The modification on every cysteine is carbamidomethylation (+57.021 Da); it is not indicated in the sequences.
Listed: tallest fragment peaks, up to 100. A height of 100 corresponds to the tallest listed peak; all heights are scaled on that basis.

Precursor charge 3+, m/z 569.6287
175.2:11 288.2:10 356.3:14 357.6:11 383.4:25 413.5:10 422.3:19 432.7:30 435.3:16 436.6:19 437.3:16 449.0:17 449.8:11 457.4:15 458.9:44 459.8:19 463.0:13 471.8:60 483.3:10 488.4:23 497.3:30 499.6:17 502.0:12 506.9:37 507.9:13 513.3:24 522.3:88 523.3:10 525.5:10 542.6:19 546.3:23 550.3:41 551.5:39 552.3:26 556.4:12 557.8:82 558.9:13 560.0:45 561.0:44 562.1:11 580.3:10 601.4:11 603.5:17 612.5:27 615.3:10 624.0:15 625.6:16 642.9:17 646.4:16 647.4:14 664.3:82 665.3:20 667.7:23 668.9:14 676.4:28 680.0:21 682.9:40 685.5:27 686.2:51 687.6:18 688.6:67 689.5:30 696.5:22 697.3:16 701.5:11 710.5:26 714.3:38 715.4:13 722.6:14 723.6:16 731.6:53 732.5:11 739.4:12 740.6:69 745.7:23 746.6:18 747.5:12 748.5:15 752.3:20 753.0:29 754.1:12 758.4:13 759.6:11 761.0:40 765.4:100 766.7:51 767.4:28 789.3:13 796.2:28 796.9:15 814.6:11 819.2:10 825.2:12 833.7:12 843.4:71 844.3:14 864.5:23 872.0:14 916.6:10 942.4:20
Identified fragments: y(1) (175.2) | y(2) (288.2) | y(3) (435.3) | y(4) (550.3) | y(5) (664.3) | y(6) (765.4) | y(7) (864.5) | y(7)^2 (432.7) | y(8)^2 (497.3) | y(12)^2 (676.4) | y(13)^2 (740.6) | y(14)^2 (796.9) | b(7) (714.3) | b(7)^2 (357.6) | b(8) (843.4) | b(8)^2 (422.3) | b(9) (942.4) | b(9)^2 (471.8) | b(10)^2 (522.3) | b(13)^2 (710.5) | b(14)^2 (766.7) | y(5) 13C (665.3) | b(7) 13C (715.4) | b(8) 13C (844.3)
Best hit: NLQTSGIEVTNDFIR
Conf.: 99%
Other contenders: none
Modified residues: none | Calculated mass: 1705.8635 Da | Share of listed intensity explained: 36% | Bonds covered: 11 of 14 | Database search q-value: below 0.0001 | Observed mass: 1705.864 Da

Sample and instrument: The sample derives from Magallana gigas. Sample details: material: gill mitochondria; extract: phosphoprotein-enriched mitochondrial proteins. For digestion, trypsin was used. Fragment masses are of low resolution, good to about 0.5 m/z.